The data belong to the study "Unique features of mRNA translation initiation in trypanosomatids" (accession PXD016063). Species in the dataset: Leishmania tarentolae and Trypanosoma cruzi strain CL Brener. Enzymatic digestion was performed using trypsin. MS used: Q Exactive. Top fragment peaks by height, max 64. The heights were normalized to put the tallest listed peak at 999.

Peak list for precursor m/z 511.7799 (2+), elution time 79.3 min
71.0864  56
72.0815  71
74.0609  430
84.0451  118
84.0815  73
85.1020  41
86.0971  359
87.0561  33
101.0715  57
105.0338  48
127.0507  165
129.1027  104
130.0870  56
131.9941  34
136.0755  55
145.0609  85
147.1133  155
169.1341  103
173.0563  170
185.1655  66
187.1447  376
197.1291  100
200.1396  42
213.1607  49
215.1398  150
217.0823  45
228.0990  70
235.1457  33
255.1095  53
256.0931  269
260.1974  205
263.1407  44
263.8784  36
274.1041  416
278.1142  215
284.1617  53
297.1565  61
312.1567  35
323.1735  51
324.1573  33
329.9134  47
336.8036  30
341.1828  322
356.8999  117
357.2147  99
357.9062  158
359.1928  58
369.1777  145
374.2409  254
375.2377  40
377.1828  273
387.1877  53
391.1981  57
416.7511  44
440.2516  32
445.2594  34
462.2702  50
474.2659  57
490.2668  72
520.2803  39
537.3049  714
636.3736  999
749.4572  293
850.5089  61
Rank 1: GDTLVYNLK
Estimated probability: 0.90
Could also be: GDTIVYNLK, probability 0.10
These differ only by I and L, which have the same mass.
PTMs: none | Calculated monoisotopic mass: 1021.5444 Da | Intensity explained: 78% | Cleavages seen: 7 of 8 | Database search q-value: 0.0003
Fragment assignments (top candidate):
72.0815 immonium V
74.0609 immonium T
84.0815 immonium K-17
86.0971 immonium L/I
87.0561 immonium N
129.1027 y1-18
130.0870 y1-17
136.0755 immonium Y
145.0609 a2
147.1133 y1
173.0563 b2
185.1655 internal LV-28
187.1447 internal TL-28
197.1291 internal TL-18
213.1607 internal LV
215.1398 internal TL
217.0823 internal DT
235.1457 internal VY-28
256.0931 b3-18
260.1974 y2
263.1407 internal VY
274.1041 b3
278.1142 internal YN
357.2147 y3-17
359.1928 a4
369.1777 b4-18
374.2409 y3
377.1828 internal VYN
387.1877 b4
391.1981 internal YNL
416.7511 y7-18^2
474.2659 y8-18^2
490.2668 internal LVYN
520.2803 y4-17
537.3049 y4
636.3736 y5
749.4572 y6
850.5089 y7